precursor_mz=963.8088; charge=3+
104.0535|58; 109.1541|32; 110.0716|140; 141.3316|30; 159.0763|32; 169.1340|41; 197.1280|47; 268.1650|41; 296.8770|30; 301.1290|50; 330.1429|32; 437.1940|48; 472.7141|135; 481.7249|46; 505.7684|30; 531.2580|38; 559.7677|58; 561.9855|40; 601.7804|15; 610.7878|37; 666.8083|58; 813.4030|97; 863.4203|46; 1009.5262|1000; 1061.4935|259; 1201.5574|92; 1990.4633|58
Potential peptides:
#1 HYGPAYTTAVGTMSSAATLPVALNC(cam)AHK, about even
Measured neutral mass: 2888.405 Da
What each peak is:
mz,ion
104.0535,Imm-M
110.0716,Imm-H
159.0763,GT internal
169.1340,PV-CO internal
197.1280,PV internal
268.1650,PVA internal
301.1290,b2
437.1940,b4-H2O
472.7141,b9-H2O++
481.7249,b9++
531.2580,b10++
559.7677,b11++
666.8083,b13-H2O++
813.4030,y7
1009.5262,y9
1061.4935,b10
1201.5574,b12-H2O

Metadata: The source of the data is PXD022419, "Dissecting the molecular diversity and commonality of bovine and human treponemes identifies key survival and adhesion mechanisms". Recorded for this sample: organism: Treponema pedis; material: cell pellet. The protease here was trypsin. Data were collected on Q Exactive.